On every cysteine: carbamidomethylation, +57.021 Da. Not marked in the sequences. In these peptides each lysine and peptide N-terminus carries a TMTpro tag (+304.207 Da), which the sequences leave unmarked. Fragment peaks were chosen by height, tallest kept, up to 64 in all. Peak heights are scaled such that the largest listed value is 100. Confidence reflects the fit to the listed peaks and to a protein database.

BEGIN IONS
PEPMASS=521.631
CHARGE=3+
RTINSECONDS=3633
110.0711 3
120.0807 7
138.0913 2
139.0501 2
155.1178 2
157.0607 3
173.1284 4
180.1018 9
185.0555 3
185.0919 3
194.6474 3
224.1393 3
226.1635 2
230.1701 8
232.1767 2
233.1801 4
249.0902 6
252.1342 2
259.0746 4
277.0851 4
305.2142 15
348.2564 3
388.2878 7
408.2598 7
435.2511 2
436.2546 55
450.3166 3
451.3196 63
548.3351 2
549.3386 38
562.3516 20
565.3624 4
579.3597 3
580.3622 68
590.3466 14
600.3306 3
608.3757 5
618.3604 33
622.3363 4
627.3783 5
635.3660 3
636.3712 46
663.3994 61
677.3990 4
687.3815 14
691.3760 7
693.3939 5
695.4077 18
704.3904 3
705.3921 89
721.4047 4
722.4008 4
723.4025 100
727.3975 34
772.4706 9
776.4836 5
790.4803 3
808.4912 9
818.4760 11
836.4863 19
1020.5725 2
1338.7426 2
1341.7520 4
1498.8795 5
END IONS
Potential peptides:
* MLSSIM(ox)EK - 0.99
Modifications: oxidation on M6
Molecular formula: C55[13C]14H121N11[15N]4O20S2
Matched intensity: 80%
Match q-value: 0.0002
Observed mass: 1561.871 Da
Order not fixed by the main ion series: none
Ion assignments:
451.32,y1
226.16,y1^2+
580.36,y2
727.40,y3
436.25,b1
549.34,b2
636.37,b3
723.40,b4
836.49,b5
562.35,y2-H2O
663.40,y3-CH4SO
776.48,y4-CH4SO
618.36,b3-H2O
705.39,b4-H2O
818.48,b5-H2O
408.26,a1
608.38,a3
695.41,a4
808.49,a5
249.09,M(ox)E-CO internal
259.07,M(ox)E-H2O internal
277.09,M(ox)E internal
305.21,cleaved tag

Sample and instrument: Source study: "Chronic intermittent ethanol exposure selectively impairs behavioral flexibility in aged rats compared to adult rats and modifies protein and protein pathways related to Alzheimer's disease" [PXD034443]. The sample originates from Rattus norvegicus. Enzymatic digestion was performed using trypsin. For these measurements the instrument was Q Exactive HF.